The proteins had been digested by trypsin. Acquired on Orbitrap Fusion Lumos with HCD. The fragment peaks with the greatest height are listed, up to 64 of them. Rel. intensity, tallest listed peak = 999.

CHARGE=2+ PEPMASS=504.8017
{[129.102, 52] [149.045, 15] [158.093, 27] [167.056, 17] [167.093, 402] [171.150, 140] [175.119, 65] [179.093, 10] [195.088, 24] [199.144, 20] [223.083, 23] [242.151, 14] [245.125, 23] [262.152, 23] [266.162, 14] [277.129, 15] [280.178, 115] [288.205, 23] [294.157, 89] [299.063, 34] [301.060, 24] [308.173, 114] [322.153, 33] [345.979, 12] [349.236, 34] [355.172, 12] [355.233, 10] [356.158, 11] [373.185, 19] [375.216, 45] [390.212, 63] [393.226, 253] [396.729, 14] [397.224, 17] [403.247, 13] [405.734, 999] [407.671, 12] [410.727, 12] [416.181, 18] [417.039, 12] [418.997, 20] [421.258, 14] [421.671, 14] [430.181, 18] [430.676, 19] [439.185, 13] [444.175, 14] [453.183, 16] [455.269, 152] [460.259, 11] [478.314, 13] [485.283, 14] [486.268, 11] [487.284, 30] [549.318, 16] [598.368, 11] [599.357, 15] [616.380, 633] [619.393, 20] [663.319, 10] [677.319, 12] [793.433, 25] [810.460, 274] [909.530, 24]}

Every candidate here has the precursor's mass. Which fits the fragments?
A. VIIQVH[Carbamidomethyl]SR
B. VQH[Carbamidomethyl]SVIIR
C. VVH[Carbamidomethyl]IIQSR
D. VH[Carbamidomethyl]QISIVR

Answer: C (VVH[Carbamidomethyl]IIQSR).

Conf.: strong
Annotated peaks:
  405.734 y6(2+)
  616.380 y5
  810.460 y6
  393.226 b3
  455.269 y7(2+)
  171.150 a2
  280.178 int. H[Carbamidomethyl]I-CO
  308.173 int. H[Carbamidomethyl]I
  294.157 int. VH[Carbamidomethyl]
  175.119 y1
  390.212 y3
  375.216 b3-H2O
  158.093 y1-NH3
  793.433 y6-NH3
  909.530 y7
  245.125 y2-NH3
  262.152 y2
  199.144 b2
  619.393 b5
  373.185 y3-NH3
  397.224 y6-NH3(2+)
  549.318 int. H[Carbamidomethyl]IIQ
  599.357 y5-NH3
  421.258 int. H[Carbamidomethyl]II
  242.151 int. IQ
  396.729 y6-H2O(2+)
  266.162 int. VH[Carbamidomethyl]-CO
  485.283 y4-H2O
  598.368 y5-H2O
  486.268 y4-NH3
  355.233 int. IIQ